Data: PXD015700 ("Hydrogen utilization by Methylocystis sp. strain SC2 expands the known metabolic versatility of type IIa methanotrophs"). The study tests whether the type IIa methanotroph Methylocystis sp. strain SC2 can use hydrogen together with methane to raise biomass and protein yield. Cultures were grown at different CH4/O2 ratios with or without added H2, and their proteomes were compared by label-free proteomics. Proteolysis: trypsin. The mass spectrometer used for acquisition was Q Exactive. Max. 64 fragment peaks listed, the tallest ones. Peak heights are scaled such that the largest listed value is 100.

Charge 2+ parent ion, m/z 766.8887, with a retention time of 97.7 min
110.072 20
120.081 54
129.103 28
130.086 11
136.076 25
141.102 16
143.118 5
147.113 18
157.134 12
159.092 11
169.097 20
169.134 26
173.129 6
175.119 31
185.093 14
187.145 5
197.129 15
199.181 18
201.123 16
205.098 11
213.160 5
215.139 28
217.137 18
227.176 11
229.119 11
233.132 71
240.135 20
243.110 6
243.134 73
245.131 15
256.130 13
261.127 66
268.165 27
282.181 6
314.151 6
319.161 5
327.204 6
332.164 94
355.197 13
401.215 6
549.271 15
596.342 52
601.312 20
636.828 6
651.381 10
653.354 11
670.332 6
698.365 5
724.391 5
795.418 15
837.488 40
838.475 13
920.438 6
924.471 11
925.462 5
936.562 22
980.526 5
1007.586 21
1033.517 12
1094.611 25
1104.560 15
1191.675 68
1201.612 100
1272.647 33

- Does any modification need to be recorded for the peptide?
  Reportable modification: yes; oxidation on M1.

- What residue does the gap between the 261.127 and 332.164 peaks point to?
  The spacing comes out at 71.037. That corresponds to alanine (A), residue mass 71.037.

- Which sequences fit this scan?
  M(+15.99)IAPALEEIAAEMK
Conf.: confident, 99%

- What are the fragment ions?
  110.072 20 ?
120.081 54 ?
129.103 28 y1-H2O
130.086 11 y1-NH3
136.076 25 ?
141.102 16 ?
143.118 5 ?
147.113 18 y1
157.134 12 ?
159.092 11 ?
169.097 20 ?
169.134 26 ?
173.129 6 ?
175.119 31 ?
185.093 14 ?
187.145 5 ?
197.129 15 b2-CH4SO
199.181 18 ?
201.123 16 ?
205.098 11 ?
213.160 5 ?
215.139 28 ?
217.137 18 ?
227.176 11 ?
229.119 11 ?
233.132 71 a2
240.135 20 internal APA
243.110 6 ?
243.134 73 ?
245.131 15 ?
256.130 13 ?
261.127 66 b2
268.165 27 b3-CH4SO
282.181 6 internal IAP
314.151 6 b3-H2O
319.161 5 ?
327.204 6 ?
332.164 94 b3
355.197 13 ?
401.215 6 ?
549.271 15 y5
596.342 52 ?
601.312 20 y11 2+
636.828 6 y12 2+
651.381 10 ?
653.354 11 internal PALEEI
670.332 6 ?
698.365 5 ?
724.391 5 ?
795.418 15 ?
837.488 40 ?
838.475 13 ?
920.438 6 y8
924.471 11 ?
925.462 5 ?
936.562 22 ?
980.526 5 ?
1007.586 21 ?
1033.517 12 y9
1094.611 25 ?
1104.560 15 y10
1191.675 68 ?
1201.612 100 y11
1272.647 33 y12

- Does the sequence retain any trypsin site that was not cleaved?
  No.